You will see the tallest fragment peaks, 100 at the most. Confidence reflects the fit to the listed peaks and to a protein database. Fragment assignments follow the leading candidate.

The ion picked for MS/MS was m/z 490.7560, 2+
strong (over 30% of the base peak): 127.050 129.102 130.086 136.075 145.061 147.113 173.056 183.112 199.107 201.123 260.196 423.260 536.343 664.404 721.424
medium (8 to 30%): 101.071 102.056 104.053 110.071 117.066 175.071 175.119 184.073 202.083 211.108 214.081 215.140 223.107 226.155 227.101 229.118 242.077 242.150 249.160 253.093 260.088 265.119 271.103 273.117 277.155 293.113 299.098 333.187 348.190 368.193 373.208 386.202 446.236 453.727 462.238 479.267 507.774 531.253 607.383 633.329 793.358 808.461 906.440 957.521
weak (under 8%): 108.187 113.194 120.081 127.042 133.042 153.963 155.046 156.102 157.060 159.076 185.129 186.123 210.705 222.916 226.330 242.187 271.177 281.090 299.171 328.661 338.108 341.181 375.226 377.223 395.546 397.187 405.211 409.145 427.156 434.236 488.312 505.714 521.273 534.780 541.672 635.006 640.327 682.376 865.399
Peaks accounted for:
129.102: y1-H2O
130.086: y1-NH3
136.075: immonium Y
145.061: a2
147.113: y1
155.046: b2-H2O
173.056: b2
184.073: internal SGG-H2O
202.083: internal SGG
242.077: b3-H2O
242.150: internal GAL
242.187: y2-H2O
260.088: b3
260.196: y2
273.117: internal SGGA
299.098: b4-H2O
299.171: internal GGAL
348.190: internal ALY
405.211: internal GALY
423.260: y3
427.156: b6-H2O
453.727: y9-NH3²⁺
536.343: y4
607.383: y5
664.404: y6
721.424: y7
808.461: y8
Plausible peptides:
- GDSGGALYLK - almost certain, 99%
Modifications: none
Bond coverage: 8 of 9
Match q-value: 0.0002
Source protein: C3/C5 convertase (LOC106569366, A0ABM3CUK0)
Location: 682-691
Residues the ladder does not order: G1-D2

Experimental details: Material from Salmo salar was analysed. Conditions of this sample: material: blood serum. Proteolysis: trypsin. These are HCD spectra acquired on Q Exactive.